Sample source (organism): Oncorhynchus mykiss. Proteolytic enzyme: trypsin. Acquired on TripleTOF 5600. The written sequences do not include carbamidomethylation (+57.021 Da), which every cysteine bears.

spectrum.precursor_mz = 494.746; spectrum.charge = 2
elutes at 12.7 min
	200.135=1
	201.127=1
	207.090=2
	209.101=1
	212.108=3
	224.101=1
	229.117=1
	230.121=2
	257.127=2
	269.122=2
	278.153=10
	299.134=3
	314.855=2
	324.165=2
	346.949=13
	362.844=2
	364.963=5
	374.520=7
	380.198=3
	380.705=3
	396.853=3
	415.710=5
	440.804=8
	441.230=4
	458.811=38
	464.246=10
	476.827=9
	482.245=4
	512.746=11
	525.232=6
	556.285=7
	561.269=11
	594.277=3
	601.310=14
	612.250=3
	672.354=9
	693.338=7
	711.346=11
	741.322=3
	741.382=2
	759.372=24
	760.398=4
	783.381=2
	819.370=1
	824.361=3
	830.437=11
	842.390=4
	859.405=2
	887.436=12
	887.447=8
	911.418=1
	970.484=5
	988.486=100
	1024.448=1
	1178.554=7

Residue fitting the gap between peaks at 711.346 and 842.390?
The gap equals 131.044 and corresponds to methionine (M), which has a residue mass of 131.040.

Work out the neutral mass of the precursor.
987.477 Da [(m/z − 1.00728) × 2].

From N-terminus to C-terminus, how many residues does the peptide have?
Length: 10 residues.

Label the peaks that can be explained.
| m/z | ion |
|---|---|
| 988.486 | precursor |
| 759.372 | y7 |
| 601.310 | y5 |
| 887.436 | y9 |
| 711.346 | b8 |
| 464.246 | y4 |
| 278.153 | y2 |
| 672.354 | y6 |
| 693.338 | b8-H2O |
| 525.232 | b6 |
| 415.710 | y8 2+ |
| 842.390 | b9 |
| 299.134 | b4-H2O |
| 824.361 | b9-H2O |
| 380.198 | y7 2+ |
| 324.165 | int(HSV) |
| 741.382 | y7-H2O |

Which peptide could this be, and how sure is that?
1. TGASAHSVMK [firm]

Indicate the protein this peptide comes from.
Heterochromatin protein 1-binding protein 3 (A0A8C7UHP3), residues 167 to 176 (shared; other genes: 5).